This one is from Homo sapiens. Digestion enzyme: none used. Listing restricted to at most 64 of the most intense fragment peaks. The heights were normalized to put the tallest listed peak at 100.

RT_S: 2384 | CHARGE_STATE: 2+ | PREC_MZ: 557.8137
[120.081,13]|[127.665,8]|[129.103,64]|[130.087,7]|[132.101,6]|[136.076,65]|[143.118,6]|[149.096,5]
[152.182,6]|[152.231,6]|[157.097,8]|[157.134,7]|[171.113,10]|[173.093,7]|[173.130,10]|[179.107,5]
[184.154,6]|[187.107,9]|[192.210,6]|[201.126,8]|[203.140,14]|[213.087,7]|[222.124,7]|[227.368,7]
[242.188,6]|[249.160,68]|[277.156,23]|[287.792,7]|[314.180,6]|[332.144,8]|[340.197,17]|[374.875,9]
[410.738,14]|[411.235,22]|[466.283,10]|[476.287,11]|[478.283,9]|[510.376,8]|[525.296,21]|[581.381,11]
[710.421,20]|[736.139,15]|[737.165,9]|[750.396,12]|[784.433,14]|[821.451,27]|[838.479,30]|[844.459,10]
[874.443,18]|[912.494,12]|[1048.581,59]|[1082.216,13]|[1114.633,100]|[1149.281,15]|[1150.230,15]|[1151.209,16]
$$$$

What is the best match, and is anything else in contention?
YLQEKLHAL
Probability correct: 99%

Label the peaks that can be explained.
1114.633 = p, 249.160 = a2, 136.076 = Y immonium, 838.479 = y7, 821.451 = y7-NH3, 277.156 = b2, 411.235 = y7-NH3²⁺, 710.421 = y6, 340.197 = y3, 203.140 = y2, 410.738 = y7-H2O²⁺, 912.494 = b7, 476.287 = y8²⁺, 581.381 = y5, 132.101 = y1

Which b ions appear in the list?
b2 and b7.

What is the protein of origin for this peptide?
Centrosomal protein of 290 kDa (CEP290, O15078), residues 2024 to 2032.